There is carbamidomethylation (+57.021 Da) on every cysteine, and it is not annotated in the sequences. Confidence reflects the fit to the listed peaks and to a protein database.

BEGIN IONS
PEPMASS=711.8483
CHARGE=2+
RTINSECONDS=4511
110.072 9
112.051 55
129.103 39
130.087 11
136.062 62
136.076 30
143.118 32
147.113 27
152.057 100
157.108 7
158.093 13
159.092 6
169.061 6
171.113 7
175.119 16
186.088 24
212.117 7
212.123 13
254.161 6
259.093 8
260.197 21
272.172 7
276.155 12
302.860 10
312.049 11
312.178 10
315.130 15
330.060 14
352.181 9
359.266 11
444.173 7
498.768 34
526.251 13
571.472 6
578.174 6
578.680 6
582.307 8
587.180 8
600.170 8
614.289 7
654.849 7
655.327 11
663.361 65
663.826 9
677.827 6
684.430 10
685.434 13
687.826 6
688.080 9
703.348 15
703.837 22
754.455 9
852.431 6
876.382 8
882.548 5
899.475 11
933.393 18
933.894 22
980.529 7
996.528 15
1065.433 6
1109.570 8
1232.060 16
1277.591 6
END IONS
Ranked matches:
#1 NAEEKS[Phospho]PLDVLK 90%
PTMs: phosphorylation on S6; Elemental formula: C58H100N15O24P; Calculated monoisotopic mass: 1421.6803 Da; Precursor mass error: +1.2 ppm; Explained intensity: 18%; Species: Homo sapiens; Precursor neutral mass: 1421.682 Da; Residues the ladder does not order: N1-A2, K5-S6, P7-D9
Ion assignments: 129.103 y1-H2O; 130.087 y1-NH3; 147.113 y1; 158.093 a2; 169.061 b2-NH3; 186.088 b2; 260.197 y2; 315.130 b3; 359.266 y3; 444.173 b4; 684.430 y6

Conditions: The sample derives from Homo sapiens. Recorded for this sample: material: brain tissue, entorhinal cortex; clinical group: Alzheimer's disease (Braak stage III-IV); extract: Fe(III)-IMAC phosphopeptide enrichment. The protease used was trypsin. Fragmentation: HCD; instrument: Q Exactive HF.